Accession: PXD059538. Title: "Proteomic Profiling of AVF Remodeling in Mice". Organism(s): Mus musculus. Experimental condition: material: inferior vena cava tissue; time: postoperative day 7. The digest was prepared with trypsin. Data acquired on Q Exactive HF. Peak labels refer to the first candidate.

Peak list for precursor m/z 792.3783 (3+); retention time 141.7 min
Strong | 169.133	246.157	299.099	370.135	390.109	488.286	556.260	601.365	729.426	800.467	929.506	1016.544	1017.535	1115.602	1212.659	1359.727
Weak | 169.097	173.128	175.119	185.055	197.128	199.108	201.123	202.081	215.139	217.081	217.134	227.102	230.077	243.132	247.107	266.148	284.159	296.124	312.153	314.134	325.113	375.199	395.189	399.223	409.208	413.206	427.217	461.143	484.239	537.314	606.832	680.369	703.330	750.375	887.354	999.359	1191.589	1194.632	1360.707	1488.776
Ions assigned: 175.119 y1+ +R, 246.157 y2+ +A, 375.199 y3+ +E, 488.286 y4+ +L, 601.365 y5+ +I, 729.426 y6+ +Q, 800.467 y7+ +A, 929.506 y8+ +E, 1016.544 y9+ +S, 1115.602 y10+ +V, 1212.659 y11+ +P, 606.832 y11++, 1359.727 y12+ +F, 680.369 y12++, 1488.776 y13+ +E, 230.077 b2+ +DN, 390.109 b3+ +C[+57.0215], 461.143 b4+ +A, 887.354 b8+, 1194.632 y11-H2O+, 999.359 b9-NH3+, 202.081 a2+, 169.097 internal AP, 169.133 internal PV-CO, 173.128 internal SI-CO, 197.128 internal PV, 199.108 internal PE-CO, 201.123 internal SI, 215.139 internal IE-CO, 217.081 internal ES, 227.102 internal PE, 243.132 internal IE, 266.148 internal PVS-H2O, 284.159 internal PVS, 296.124 internal PES-H2O, 314.134 internal PES, 413.206 internal PVSE, 427.217 internal PESI, 484.239 internal PVSEA, 556.260 internal PESIE, 703.330 internal PESIEF
Candidates, best first: {"DNC[+57.0215]APESIEFPVSEAQILEAR": 0.99}
Molecular formula: C101H159N27O37S
Calculated mass: 2374.1111 Da
Explained intensity: 85%
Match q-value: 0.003
Source protein: Integrin beta-3 (Itgb3, O54890)
Location: 72-92
Measured neutral mass: 2374.113 Da
Residues whose order the peaks leave open: D1-N2, P5-I8